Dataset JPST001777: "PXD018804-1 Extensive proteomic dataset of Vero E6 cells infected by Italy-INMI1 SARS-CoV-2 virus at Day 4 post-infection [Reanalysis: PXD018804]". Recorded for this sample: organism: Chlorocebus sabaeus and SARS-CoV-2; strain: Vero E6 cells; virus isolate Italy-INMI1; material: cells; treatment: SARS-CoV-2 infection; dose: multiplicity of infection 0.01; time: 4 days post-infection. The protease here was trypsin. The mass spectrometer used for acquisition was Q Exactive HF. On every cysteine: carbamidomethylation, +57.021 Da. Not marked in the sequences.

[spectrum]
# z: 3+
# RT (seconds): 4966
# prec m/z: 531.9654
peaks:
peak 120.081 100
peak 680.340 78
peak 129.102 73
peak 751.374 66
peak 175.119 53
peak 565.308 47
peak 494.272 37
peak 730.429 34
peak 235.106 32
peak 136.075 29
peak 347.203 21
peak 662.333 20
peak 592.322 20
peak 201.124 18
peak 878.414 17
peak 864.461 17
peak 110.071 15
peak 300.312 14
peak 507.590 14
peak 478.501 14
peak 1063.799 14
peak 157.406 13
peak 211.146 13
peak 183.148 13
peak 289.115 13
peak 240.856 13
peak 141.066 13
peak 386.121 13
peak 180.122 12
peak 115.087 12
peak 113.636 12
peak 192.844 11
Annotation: 175.119: y1 +R | 347.203: y3 +TA | 494.272: y4 +F | 565.308: y5 +A | 680.340: y6 +D | 751.374: y7 +A | 864.461: y8 +I | 730.429: b6 | 662.333: y6-H2O | 183.148: int LP-CO | 211.146: int LP | 120.081: immonium F
Candidates, best first:
  MKLPIFIADAFTAR (98%)
Mods: none
Chemical formula: C75H120N18O18S
Calculated monoisotopic mass: 1592.8749 Da
Mass error: -0.3 ppm
Backbone bonds with an ion: 7 of 13
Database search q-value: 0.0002
Observed mass: 1592.874 Da